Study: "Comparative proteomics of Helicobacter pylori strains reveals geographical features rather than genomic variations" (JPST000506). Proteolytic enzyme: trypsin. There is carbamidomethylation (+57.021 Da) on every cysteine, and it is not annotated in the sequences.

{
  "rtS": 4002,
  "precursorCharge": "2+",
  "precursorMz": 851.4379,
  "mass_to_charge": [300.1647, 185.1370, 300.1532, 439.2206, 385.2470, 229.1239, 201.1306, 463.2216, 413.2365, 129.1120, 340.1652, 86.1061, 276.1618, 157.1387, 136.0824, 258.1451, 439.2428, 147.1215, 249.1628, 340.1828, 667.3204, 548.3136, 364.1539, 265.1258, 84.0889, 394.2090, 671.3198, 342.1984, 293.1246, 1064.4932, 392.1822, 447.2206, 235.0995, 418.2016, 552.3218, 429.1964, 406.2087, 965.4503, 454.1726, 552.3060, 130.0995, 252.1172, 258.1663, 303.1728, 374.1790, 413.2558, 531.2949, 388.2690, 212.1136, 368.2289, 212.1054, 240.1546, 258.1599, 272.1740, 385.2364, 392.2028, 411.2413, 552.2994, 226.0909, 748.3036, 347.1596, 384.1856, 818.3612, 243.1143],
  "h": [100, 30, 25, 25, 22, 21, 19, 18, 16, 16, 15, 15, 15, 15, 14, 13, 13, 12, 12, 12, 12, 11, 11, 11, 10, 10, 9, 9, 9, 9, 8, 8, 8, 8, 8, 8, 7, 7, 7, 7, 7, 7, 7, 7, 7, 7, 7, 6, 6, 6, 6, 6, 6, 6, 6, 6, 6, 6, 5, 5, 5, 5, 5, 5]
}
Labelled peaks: y4 at 447.2206 | y6 at 671.3198 | y8 at 965.4503 | b4 at 411.2413 | b4-NH3 at 394.2090
Call: AKPNQVVFFSHNDAK, probability 90%
Precursor error: -1.3 ppm; Share of listed intensity explained: 5%; Backbone bonds with an ion: 4 of 14; Precursor neutral mass: 1700.861 Da; Stretches of unproven order: A1-N4, Q5-V7, S10-H11, N12-K15